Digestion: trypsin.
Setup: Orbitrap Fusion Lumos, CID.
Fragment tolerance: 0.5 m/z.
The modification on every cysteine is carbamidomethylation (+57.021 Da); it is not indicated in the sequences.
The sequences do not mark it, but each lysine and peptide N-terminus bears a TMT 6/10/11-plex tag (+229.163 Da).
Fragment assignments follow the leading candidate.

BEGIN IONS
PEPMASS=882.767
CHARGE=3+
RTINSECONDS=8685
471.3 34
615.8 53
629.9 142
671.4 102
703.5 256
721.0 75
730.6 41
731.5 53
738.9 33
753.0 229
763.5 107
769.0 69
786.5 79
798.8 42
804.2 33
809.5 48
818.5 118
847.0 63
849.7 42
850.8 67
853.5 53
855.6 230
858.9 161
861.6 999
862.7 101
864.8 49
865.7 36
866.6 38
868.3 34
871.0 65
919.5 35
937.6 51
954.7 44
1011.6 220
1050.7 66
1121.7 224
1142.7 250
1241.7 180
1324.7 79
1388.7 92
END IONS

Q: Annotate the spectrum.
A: y7 853.5; y8 954.7; y9 1011.6; y10 1142.7; y11 1241.7; y12 1388.7; y14^2 798.8; y15^2 855.6; b8 1050.7; b9 1121.7; b10^2 629.9; b11^2 703.5; b12^2 753.0; b13^2 818.5; b7-H2O 919.5; b13-H2O^2 809.5; b5 or y13^2 763.5

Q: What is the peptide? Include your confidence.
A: FELGSSSIAHM(+15.99)VMGTTNQFSTR (prob. 0.99)

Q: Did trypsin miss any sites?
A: No missed cleavages.

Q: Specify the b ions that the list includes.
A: b8, b9, b10, b11, b12 and b13.

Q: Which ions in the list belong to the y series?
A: y7, y8, y9, y10, y11, y12, y14 and y15.